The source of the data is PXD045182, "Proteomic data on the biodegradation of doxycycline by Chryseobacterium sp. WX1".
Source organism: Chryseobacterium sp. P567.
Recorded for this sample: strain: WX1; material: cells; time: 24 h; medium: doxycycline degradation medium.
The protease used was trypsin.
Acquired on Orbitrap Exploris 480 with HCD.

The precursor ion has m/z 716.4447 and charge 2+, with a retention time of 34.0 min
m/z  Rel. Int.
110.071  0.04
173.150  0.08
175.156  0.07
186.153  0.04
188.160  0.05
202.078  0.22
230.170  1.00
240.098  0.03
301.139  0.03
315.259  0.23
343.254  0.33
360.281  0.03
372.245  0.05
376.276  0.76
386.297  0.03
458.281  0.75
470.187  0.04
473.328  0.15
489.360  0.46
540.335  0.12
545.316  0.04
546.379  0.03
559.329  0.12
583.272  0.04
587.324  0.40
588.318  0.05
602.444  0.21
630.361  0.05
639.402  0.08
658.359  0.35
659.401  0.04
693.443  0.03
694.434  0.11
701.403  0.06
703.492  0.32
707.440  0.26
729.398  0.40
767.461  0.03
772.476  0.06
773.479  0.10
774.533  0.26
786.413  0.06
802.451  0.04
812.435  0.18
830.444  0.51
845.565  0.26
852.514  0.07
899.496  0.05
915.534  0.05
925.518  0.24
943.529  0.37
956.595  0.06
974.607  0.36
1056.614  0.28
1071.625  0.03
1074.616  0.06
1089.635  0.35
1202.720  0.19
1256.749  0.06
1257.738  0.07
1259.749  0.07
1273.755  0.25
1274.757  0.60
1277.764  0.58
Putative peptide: (tmt)-LDQ(deam)AATIIK(tmt)
How sure: 0.99
PTMs: a TMT 6/10/11-plex tag on the N-terminus, deamidation on Q3 and a TMT 6/10/11-plex tag on K9
Formula: C59[13C]8H116N12[15N]2O19
Precursor error: -0.1 ppm
Protein match: OmpA family protein (EU348_11990, A0A411DNB2)
Location: 376-384
Measured neutral mass: 1430.875 Da
Residues whose order the peaks leave open: none
Ions assigned: 230.170 -> tag ion; 315.259 -> a1; 343.254 -> b1; 376.276 -> y1; 458.281 -> b2; 489.360 -> y2; 545.316 -> y8++; 559.329 -> a3; 587.324 -> b3; 602.444 -> y3; 658.359 -> b4; 701.403 -> a5; 703.492 -> y4; 707.440 -> precursor-H2O++; 729.398 -> b5; 774.533 -> y5; 802.451 -> a6; 812.435 -> b6-H2O; 830.444 -> b6; 845.565 -> y6; 915.534 -> a7; 925.518 -> b7-H2O; 943.529 -> b7; 956.595 -> y7-H2O; 974.607 -> y7; 1056.614 -> b8; 1071.625 -> y8-H2O; 1089.635 -> y8